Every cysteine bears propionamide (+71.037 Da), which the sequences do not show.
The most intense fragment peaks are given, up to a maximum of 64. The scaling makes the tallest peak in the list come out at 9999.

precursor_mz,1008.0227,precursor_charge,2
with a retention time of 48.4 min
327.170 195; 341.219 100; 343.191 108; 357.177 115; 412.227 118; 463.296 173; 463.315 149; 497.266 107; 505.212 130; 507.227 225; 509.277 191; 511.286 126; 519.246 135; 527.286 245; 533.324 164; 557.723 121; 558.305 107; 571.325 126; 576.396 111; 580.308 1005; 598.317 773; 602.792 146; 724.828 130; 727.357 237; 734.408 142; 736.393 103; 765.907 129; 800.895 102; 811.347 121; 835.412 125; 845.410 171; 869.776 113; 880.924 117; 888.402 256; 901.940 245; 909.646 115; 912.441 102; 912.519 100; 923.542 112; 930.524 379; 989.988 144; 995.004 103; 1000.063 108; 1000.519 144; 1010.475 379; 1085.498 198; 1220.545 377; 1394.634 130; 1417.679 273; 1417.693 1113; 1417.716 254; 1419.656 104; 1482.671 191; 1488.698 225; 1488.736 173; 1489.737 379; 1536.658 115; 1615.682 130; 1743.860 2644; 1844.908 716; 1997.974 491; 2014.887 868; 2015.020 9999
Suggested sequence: AVTPASAPDCTPVNSATTLK - 90%
Mods: only the fixed ones
Theoretical neutral mass: 2014.0041 Da
Precursor error: +13.3 ppm
Intensity explained: 68%
Species: Homo sapiens
Precursor neutral mass: 2014.031 Da
Residues whose order the peaks leave open: A1-V2, P4-S6, P8-T11, P12-V13, N14-S15, A16-K20
Peaks accounted for:
533.32,y5+
734.41,y7+
930.52,y9+
1417.69,y13+
1488.74,y14+
1743.86,y17+
1844.91,y18+
527.29,b6+
598.32,b7+
1085.50,b11+
1482.67,b15+
912.52,y9-H2O+
509.28,b6-H2O+
580.31,b7-H2O+
2015.02,parent+
357.18,int. TPAS

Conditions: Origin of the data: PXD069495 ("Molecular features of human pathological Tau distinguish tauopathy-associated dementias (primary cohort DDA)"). The sample analysed here came from Homo sapiens. The sample: material: cerebral cortex; clinical group: Alzheimer disease; extract: sarkosyl-insoluble fraction. Enzyme: trypsin. The instrument used was timsTOF Pro.